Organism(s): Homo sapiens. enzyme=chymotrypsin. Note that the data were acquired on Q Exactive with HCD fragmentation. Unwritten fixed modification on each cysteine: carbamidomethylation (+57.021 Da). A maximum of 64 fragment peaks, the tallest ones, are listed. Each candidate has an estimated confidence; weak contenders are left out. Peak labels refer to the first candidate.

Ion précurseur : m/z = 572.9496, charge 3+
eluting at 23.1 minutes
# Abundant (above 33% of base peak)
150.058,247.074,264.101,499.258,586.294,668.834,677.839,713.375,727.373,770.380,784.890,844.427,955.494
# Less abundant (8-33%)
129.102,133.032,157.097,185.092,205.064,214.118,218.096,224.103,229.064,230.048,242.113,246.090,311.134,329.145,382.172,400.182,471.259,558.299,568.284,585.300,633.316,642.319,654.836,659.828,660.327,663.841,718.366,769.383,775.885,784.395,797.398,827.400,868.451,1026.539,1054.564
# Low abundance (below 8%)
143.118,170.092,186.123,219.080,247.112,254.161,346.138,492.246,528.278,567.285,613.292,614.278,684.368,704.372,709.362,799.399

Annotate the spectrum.
150.058: y(1) +M
264.101: y(2) +N
254.161: b(2) +RP
499.258: b(5) +SSA
586.294: b(6) +S
770.380: b(8) +PS
827.400: b(9) +G
955.494: b(10) +K
642.319: b(14)++
677.839: b(15)++ +A
727.373: b(16)++ +V
784.395: b(17)++ +N
246.090: y(2)-H2O
247.074: y(2)-NH3
568.284: b(6)-H2O
633.316: b(14)-H2O++
668.834: b(15)-H2O++
718.366: b(16)-H2O++
775.885: b(17)-NH3++
558.299: a(6)
157.097: internal PS-CO
185.092: internal PS
186.123: internal GK
214.118: internal VN
224.103: internal PSG-H2O
242.113: internal PSG
329.145: internal SPSG
400.182: internal PSGSA

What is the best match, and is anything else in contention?
#1 RPSSASPSGKPSGSAVNM	0.99